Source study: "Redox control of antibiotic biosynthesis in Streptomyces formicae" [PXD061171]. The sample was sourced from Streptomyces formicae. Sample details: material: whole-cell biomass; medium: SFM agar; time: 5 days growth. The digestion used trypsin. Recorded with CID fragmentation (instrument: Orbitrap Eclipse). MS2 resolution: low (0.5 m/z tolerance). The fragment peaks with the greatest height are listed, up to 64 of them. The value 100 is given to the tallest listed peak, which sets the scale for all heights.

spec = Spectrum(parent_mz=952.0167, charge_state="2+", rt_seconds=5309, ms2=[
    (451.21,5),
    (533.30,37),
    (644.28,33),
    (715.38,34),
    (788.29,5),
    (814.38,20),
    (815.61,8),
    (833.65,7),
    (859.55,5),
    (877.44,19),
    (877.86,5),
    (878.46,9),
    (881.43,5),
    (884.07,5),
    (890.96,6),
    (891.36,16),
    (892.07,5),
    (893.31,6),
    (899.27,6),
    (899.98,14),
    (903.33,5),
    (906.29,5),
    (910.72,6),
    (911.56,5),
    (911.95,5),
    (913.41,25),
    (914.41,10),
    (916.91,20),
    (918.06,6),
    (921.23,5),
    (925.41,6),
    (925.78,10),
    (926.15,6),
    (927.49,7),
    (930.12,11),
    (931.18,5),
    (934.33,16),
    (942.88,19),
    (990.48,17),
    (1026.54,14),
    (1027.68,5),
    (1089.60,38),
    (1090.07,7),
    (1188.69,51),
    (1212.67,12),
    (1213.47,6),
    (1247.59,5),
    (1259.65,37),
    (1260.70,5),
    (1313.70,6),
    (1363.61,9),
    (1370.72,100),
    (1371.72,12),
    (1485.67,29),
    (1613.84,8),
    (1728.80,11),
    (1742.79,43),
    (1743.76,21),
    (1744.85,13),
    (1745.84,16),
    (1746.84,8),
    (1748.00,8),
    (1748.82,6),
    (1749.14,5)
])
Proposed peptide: [+304.2071]-LDGTWLVVAPAGEDR (99%)
PTMs: a TMTpro tag on the N-terminus
Formula: C79[13C]7H136N20[15N]2O26
Calculated mass: 1902.0172 Da
Precursor mass error: +0.9 ppm
Intensity explained: 61%
Protein match: Malonyl CoA-acyl carrier protein transacylase (KY5_7337, A0A291QLM9)
Precursor neutral mass: 1902.019 Da
Order not shown by the fragments: P10-E13
Ions assigned:
- y6+, 644.28
- y7+, 715.38
- y8+, 814.38
- y9+, 913.41
- y10+, 1026.54
- y11+, 1212.67
- y12+, 1313.70
- y13+, 1370.72
- y14+, 1485.67
- b2+, 533.30
- b5+, 877.44
- b6+, 990.48
- b7+, 1089.60
- b8+, 1188.69
- b9+, 1259.65
- b13+, 1613.84
- b14+, 1728.80
- b5-H2O+, 859.55
- prec-H2O++, 942.88
- y9+ 13C, 914.41
- y10+ 13C, 1027.68
- y11+ 13C, 1213.47
- b9+ 13C, 1260.70
- y13+ 13C, 1371.72